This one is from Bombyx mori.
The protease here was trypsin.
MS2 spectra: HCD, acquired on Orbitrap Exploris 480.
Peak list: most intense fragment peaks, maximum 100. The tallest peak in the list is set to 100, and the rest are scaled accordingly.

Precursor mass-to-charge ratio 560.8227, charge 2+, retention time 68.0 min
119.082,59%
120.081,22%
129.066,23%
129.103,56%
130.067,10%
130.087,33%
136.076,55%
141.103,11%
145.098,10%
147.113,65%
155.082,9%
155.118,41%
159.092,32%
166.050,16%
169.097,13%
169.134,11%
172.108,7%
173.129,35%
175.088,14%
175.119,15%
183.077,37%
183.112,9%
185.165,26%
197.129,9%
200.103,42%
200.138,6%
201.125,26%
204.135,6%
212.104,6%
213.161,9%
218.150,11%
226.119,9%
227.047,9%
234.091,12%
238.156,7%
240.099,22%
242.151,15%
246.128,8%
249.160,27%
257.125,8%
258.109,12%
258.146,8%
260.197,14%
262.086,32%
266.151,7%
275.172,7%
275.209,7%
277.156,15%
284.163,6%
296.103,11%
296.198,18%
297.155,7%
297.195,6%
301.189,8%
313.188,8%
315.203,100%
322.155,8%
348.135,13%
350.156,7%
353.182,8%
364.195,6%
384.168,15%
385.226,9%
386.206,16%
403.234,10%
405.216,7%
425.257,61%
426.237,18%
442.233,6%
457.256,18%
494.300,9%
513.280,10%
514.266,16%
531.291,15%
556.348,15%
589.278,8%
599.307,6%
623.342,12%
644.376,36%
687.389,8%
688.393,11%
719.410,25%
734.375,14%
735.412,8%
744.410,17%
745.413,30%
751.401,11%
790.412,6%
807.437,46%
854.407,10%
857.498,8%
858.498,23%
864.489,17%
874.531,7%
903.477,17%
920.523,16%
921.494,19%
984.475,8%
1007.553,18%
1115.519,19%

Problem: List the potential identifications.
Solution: LSLYLQQQK
Confidence: 0.99

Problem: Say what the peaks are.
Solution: 147.11 y_1, 275.17 y_2, 403.23 y_3, 531.29 y_4, 266.15 y_4(2+), 644.38 y_5, 807.44 y_6, 920.52 y_7, 1007.55 y_8, 201.13 b_2, 129.10 y_1-H2O, 130.09 y_1-NH3, 258.15 y_2-NH3, 386.21 y_3-NH3, 513.28 y_4-H2O, 514.27 y_4-NH3, 790.41 y_6-NH3, 183.11 b_2-H2O, 296.20 b_3-H2O, 173.13 a_2, 405.22 int YLQ, 136.08 Y immonium

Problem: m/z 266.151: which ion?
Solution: The annotation at m/z 266.151 is y_4(2+), which stands for the last 4 residues (QQQK), charge 2+.

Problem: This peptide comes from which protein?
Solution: Putative cuticle protein CPH41 (CPH41, D0VEQ2), residues 573 to 581 (other genes whose proteins hold it: 1).

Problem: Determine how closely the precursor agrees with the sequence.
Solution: Compared with the calculated m/z (560.8217), the error amounts to +1.8 ppm.

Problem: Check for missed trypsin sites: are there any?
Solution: No missed cleavages.